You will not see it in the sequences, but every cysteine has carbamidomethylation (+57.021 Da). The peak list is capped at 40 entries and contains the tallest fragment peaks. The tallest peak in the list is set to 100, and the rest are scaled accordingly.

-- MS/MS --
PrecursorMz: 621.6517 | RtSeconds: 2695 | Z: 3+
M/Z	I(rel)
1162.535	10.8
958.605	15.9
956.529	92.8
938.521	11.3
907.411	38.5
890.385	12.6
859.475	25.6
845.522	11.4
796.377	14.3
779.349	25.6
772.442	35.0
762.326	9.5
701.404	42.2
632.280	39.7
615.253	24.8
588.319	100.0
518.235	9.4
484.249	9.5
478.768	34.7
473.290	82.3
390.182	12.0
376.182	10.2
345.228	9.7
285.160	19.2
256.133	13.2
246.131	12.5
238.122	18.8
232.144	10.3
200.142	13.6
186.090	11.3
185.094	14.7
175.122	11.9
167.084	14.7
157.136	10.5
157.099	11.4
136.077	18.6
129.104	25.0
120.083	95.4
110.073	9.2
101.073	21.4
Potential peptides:
* KMEENFQPSAIDGAIGR (confident)
Modified residues: none | Calculated monoisotopic mass: 1861.8992 Da | Intensity explained: 83%
Annotation:
ion	m/z
y6	588.319
immonium F	120.083
y10	956.529
y5	473.290
y7	701.404
b5	632.280
b7	907.411
y8	772.442
y10++	478.768
b6	779.349
y9	859.475
b5-NH3	615.253
immonium Q	101.073
internal PSA-H2O	238.122
internal PS-H2O	167.084
internal PS	185.094
internal PSA	256.133
b7-NH3	890.385
b6++	390.182
y1	175.122
internal PS-CO	157.099
y10-H2O	938.521
b10	1162.535
y2	232.144
y3	345.228
internal PSAID	484.249
b6-NH3	762.326
b4	518.235

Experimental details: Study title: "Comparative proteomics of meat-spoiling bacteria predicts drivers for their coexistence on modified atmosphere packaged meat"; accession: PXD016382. Sample details: material: bacterial cells; medium: meat simulation medium; time: exponential growth phase. The peptides result from digestion with trypsin. Spectra from Q Exactive HF-X, fragmentation method HCD.